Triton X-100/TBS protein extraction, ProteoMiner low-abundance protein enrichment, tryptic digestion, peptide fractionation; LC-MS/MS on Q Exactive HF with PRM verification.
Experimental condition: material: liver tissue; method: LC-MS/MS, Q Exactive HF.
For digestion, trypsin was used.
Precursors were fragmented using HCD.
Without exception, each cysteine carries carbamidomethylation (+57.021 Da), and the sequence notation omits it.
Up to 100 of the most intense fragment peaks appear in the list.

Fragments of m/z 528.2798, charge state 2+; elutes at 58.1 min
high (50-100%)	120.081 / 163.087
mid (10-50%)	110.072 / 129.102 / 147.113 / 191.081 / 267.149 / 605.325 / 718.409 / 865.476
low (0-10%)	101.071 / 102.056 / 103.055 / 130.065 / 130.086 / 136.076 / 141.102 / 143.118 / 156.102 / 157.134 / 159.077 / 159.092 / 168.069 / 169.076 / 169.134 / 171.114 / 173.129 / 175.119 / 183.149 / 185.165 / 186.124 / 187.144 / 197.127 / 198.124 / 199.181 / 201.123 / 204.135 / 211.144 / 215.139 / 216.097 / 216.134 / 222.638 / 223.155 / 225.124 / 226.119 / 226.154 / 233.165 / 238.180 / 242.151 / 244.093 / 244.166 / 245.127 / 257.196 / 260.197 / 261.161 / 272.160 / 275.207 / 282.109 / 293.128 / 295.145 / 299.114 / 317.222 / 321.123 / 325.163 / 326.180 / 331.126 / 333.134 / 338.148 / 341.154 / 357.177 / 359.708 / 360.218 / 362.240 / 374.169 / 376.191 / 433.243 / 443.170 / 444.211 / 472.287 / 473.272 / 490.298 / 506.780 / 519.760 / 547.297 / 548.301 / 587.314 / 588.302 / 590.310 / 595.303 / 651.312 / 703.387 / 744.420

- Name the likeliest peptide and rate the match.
  [Carbamyl]-FFIDQSKK (99%)

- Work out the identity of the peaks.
  101.071 (Imm-Q), 120.081 (Imm-F), 129.102 (y1-H2O), 130.086 (y1-NH3), 147.113 (y1), 163.087 (a1), 191.081 (b1), 198.124 (internal-SK-H2O), 216.097 (internal-QS), 216.134 (internal-SK), 233.165 (internal-FI-CO), 244.093 (internal-DQ), 257.196 (y2-H2O), 261.161 (internal-FI), 275.207 (y2), 331.126 (internal-DQS), 338.148 (b2), 357.177 (internal-IDQ), 359.708 (y6++), 362.240 (y3), 433.243 (y7++), 444.211 (internal-IDQS), 472.287 (y4-H2O), 473.272 (y4-NH3), 490.298 (y4), 587.314 (y5-H2O), 588.302 (y5-NH3), 605.325 (y5), 718.409 (y6), 865.476 (y7)